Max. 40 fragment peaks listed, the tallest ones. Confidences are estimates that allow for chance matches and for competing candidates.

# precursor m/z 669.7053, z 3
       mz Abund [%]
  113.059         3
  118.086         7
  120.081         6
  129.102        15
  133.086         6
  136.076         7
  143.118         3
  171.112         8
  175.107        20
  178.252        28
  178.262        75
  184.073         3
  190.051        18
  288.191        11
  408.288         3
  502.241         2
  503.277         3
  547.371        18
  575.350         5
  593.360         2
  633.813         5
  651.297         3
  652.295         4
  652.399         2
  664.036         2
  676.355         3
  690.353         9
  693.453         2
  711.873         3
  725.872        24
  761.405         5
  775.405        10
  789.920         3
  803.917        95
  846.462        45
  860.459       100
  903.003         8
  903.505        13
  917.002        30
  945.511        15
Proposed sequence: ATTGRSSRQSSFIAVGILGV
Match confidence: 90%
PTMs: none | Molecular formula: C86H147N27O28 | Calculated monoisotopic mass: 2006.0909 Da | Mass error: +1.6 ppm | Intensity explained: 55% | Bonds covered: 8 of 19 | From protein: Scavenger receptor cysteine-rich type 1 protein M130 (CD163, Q86VB7) | Protein's organism: Homo sapiens | Precursor neutral mass: 2006.094 Da
Ion assignments:
118.086	y1
175.107	y2
288.191	y3
633.813	b12++
690.353	b13++
725.872	b14++
775.405	b15++
803.917	b16++
860.459	b17++
917.002	b18++
945.511	b19++
143.118	internal AV-CO
171.112	internal AV
120.081	immonium F

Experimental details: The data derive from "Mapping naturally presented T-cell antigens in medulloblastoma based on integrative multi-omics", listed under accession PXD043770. Sample source (organism): Homo sapiens. Experimental condition: material: brain tumor tissue; clinical group: medulloblastoma; extract: HLA class II immunoprecipitation (Tü39 and L243). No protease digestion was performed before the peptides were measured. Fragment spectra were generated by HCD and measured on Orbitrap Fusion Lumos.